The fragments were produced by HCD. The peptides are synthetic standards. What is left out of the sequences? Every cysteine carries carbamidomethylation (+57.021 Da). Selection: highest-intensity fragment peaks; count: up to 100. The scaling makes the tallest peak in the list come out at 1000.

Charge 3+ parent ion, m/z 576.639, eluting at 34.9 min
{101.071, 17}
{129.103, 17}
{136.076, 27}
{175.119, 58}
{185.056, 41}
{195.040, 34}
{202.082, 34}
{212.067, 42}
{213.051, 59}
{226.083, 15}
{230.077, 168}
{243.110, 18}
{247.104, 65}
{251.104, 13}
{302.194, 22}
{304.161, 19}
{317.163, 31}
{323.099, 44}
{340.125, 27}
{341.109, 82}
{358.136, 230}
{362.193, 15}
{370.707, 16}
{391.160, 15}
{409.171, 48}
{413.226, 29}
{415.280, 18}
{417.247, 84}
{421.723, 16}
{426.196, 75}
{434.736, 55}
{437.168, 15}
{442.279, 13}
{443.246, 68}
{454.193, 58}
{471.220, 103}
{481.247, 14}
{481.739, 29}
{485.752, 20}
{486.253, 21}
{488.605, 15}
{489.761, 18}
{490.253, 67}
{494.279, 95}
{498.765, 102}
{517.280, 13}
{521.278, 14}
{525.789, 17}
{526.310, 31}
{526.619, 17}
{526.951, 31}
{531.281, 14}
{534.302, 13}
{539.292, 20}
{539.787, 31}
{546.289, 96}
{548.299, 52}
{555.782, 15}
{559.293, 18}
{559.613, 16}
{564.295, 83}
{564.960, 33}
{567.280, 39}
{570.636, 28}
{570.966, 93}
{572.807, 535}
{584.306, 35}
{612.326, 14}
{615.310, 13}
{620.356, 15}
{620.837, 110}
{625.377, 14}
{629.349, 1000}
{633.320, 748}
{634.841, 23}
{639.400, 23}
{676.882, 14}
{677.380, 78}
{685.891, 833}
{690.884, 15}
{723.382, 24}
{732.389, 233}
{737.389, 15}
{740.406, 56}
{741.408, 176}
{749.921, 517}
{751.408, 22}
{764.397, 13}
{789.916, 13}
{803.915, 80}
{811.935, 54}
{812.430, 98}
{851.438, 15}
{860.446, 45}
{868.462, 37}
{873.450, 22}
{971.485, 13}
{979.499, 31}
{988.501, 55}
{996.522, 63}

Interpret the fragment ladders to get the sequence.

Converting the precursor at m/z 576.639 (3+) to neutral mass gives 1726.895 Da.

Starting from water plus a proton (19.018), the y series reads from the C-terminus:
y1 175.119: +156.101 = R
y2 304.161: +129.042 = E
y3 417.247: +113.086 = L/I
y4 546.289: +129.042 = E
y5 633.320: +87.031 = S
y6 732.389: +99.069 = V
y7 860.446: +128.057 = Q
y8 988.501: +128.055 = Q
Going from the last y ion to the whole peptide (MH+): 739.40 = a gap, not read here

b series read N-terminus first; origin at a proton (1.007):
b2 230.077: +229.070 = tentatively D + N, order unknown
b3 358.136: +128.059 = Q
b4 471.220: +113.084 = L/I
b5 584.306: +113.086 = L/I
b6 740.406: +156.100 = R
b7 868.462: +128.056 = Q
b8 996.522: +128.060 = Q

What the steps support is [gap 229.070]QLLRQQVSELER; they leave the rest open. Leu and Ile weigh the same, so both are written L.

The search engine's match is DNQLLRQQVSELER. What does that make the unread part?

229.070: DN, 229.070 by calculation
Peptide mass: 1726.896 Da (calculated).

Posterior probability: 99%
Annotated peaks: imm. Q at 101.071, y1 at 175.119, a2 at 202.082, b2-18 at 212.067, b2-17 at 213.051, b2 at 230.077, internal-NQ at 243.110, y2 at 304.161, y5^2+ at 317.163, b3-18 at 340.125, b3-17 at 341.109, b3 at 358.136, b6-17^2+ at 362.193, b6^2+ at 370.707, internal-RQQ at 413.226, y3 at 417.247, y7-18^2+ at 421.723, b7^2+ at 434.736, b4-17 at 454.193, b4 at 471.220, y8-18^2+ at 485.752, y8-18^2+ iso1 at 486.253, b8-18^2+ at 489.761, b8-17^2+ at 490.253, b8^2+ at 498.765, internal-LRQQ at 526.310, b9-18^2+ at 539.292, b9-17^2+ at 539.787, y4 at 546.289, b9^2+ at 548.299, y9-17^2+ at 564.295, b5-17 at 567.280, precursor-18^3+ at 570.636, precursor-17^3+ at 570.966, y9^2+ at 572.807, b5 at 584.306, y5-18 at 615.310, y10-17^2+ at 620.837, y10^2+ at 629.349, y5 at 633.320, y11-18^2+ at 676.882, y11-17^2+ at 677.380, y11^2+ at 685.891, b6-17 at 723.382, y6 at 732.389, b6 at 740.406, y12-17^2+ at 741.408, y12^2+ at 749.921, b7-17 at 851.438, y7 at 860.446, b7 at 868.462, y8-17 at 971.485, b8-17 at 979.499, y8 at 988.501, b8 at 996.522